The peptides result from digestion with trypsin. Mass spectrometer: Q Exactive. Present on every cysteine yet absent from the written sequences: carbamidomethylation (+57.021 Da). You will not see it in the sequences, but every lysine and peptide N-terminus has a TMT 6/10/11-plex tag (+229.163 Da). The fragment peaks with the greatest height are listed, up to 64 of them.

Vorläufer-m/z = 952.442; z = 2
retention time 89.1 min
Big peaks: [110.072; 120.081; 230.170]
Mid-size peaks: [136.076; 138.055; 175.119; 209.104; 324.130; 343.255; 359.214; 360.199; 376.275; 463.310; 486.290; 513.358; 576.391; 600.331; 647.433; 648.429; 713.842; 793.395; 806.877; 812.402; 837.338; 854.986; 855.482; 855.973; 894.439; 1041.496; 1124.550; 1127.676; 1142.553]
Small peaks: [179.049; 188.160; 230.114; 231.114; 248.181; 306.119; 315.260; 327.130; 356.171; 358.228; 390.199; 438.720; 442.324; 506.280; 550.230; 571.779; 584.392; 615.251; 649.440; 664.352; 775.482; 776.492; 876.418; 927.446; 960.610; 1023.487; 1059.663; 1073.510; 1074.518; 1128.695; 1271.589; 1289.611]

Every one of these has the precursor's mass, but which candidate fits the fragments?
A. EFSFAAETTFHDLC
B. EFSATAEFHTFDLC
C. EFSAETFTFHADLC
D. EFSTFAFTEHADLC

Candidate C.

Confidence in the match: very high
Fragment annotation: 110.07 imm H | 230.17 cleaved tag | 120.08 imm F | 793.40 b5 | 806.88 b12(2+) | 1142.55 b8 | 1124.55 b8-H2O | 894.44 b6 | 324.13 internal HAD | 1041.50 b7 | 359.21 b1 | 713.84 b10(2+) | 876.42 b6-H2O | 664.35 b4 | 179.05 y1 | 615.25 y5 | 1289.61 b9 | 1023.49 b7-H2O | 356.17 internal FHA | 506.28 b2